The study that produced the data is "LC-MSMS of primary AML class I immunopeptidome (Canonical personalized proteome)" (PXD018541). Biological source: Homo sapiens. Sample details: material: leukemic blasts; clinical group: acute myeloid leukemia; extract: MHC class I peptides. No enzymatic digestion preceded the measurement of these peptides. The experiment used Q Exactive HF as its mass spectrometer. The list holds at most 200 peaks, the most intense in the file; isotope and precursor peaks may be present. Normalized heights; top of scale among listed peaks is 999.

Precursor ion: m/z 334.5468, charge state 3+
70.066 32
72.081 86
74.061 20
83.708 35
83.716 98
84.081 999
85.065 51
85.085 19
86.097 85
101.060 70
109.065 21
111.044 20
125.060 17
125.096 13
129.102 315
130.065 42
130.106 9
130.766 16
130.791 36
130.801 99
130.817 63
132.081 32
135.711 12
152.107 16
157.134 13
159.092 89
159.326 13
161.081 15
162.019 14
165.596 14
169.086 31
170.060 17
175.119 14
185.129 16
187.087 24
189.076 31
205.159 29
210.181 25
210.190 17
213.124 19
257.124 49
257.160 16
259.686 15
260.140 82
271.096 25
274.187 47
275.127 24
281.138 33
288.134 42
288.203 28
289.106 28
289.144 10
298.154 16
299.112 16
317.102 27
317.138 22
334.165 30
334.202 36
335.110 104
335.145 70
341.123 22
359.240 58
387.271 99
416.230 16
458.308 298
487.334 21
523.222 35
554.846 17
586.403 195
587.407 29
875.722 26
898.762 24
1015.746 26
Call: KTWKAIRV
Probability: 99%
Other candidates: -
Modifications: none | Elemental formula: C47H80N14O10 | Monoisotopic mass: 1000.6182 Da | Intensity explained: 48% | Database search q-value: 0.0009 | From protein: DNA nucleotidylexotransferase (DNTT, P04053) | Protein positions: 425-432 | Species: Homo sapiens | Precursor neutral mass: 1000.619 Da | Order not shown by the fragments: K1-W3, R7-V8
Assignments:
72.081	imm V
74.061	imm T
84.081	imm K-17
85.085	imm K-17 iso1
86.097	imm L/I
159.092	imm W
213.124	b2-17
257.160	y2-17
274.187	y2
387.271	y3
416.230	b3
458.308	y4
586.403	y5
587.407	y5 iso1